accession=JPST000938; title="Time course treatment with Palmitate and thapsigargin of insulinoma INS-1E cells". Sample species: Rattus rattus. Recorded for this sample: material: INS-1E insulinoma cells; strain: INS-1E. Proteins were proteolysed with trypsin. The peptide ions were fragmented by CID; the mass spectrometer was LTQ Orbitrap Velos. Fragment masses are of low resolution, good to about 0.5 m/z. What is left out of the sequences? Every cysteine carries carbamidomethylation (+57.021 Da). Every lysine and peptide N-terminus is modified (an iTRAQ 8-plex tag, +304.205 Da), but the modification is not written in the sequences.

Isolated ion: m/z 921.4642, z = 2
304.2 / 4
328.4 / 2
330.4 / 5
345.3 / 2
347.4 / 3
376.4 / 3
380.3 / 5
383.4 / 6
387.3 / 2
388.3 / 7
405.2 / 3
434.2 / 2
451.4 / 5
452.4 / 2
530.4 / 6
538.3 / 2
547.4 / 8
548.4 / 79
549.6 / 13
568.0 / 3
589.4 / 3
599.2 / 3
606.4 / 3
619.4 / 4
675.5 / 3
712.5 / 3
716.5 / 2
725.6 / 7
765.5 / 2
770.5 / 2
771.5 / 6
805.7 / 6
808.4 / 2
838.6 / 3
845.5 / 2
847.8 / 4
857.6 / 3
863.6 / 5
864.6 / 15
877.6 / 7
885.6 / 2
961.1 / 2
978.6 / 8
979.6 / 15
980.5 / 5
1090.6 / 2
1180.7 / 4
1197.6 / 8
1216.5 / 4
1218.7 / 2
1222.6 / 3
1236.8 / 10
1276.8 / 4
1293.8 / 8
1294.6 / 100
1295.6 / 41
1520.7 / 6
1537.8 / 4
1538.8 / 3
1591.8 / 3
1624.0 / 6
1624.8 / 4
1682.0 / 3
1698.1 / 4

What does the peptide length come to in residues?
Residues: 11.

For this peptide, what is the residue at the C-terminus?
Lysine, K.

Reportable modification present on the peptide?
None to report.

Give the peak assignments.
451.4 y1, 548.4 y2, 863.6 y5, 978.6 y6, 1236.8 y8, 606.4 b3, 864.6 b5, 979.6 b6, 1294.6 b9, 530.4 y2-H2O, 716.5 y4-H2O, 845.5 y5-H2O, 1218.7 y8-H2O, 589.4 b3-NH3, 1276.8 b9-H2O, 549.6 y2+i, 980.5 b6+i, 1295.6 b9+i

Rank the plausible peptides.
TAEEEDEADPK (prob. 99%)

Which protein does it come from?
Parathymosin (Ptms, P04550, Rattus norvegicus), residues 82 to 92.

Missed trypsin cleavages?
No site was missed.

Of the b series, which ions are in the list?
b3, b5, b6 and b9.